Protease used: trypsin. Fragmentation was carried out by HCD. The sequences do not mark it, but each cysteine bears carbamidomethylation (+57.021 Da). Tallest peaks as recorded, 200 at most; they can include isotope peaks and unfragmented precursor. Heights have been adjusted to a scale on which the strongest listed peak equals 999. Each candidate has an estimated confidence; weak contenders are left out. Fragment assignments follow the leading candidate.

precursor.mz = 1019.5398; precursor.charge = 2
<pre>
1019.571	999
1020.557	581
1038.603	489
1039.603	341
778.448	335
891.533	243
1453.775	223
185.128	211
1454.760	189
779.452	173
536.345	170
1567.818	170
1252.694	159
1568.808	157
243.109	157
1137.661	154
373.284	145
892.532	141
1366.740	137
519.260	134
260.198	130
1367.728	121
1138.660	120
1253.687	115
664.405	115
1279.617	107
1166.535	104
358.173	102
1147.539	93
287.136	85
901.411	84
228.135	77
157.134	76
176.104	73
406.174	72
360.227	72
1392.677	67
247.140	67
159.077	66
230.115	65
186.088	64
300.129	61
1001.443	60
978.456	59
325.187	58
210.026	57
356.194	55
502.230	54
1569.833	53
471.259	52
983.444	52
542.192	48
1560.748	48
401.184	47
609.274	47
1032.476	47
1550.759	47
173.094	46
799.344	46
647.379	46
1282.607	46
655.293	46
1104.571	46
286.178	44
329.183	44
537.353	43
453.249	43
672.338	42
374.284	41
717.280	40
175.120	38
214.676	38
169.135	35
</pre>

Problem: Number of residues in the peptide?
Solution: Residues: 18.

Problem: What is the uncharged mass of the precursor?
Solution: Neutral mass: 2037.065 Da; formula: (m/z − 1.00728) × 2.

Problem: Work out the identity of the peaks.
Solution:
260.198 y2 +IK
373.284 y3 +L
536.345 y4 +Y
664.405 y5 +Q
778.448 y6 +N
891.533 y7 +I
1038.603 y8 +F
1137.661 y9 +V
1252.694 y10 +D
1366.740 y11 +N
1453.775 y12 +S
1567.818 y13 +N
185.128 b2 +IA
286.178 b3 +T
471.259 b5 +GQ
672.338 b7 +NS
901.411 b9 +ND
1147.539 b11 +VF
647.379 y5-NH3
325.187 b4-H2O
453.249 b5-H2O
983.444 b10-NH3
157.134 a2
159.077 internal-TG
173.094 internal-AT
186.088 internal-GQ
228.135 internal-IN
230.115 internal-ATG
243.109 internal-QN
287.136 internal-TGQ
300.129 internal-GQN
356.194 internal-INQ
358.173 internal-ATGQ
360.227 internal-VFI
406.174 internal-NQY
519.260 internal-INQY
374.284 y3 M+1
537.353 y4 M+1
779.452 y6 M+1
892.532 y7 M+1
1039.603 y8 M+1
1138.660 y9 M+1
1253.687 y10 M+1

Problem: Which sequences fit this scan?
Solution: IATGQNSNDVFINQYLIK (prob. 99%)

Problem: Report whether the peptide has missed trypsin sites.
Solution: No missed sites.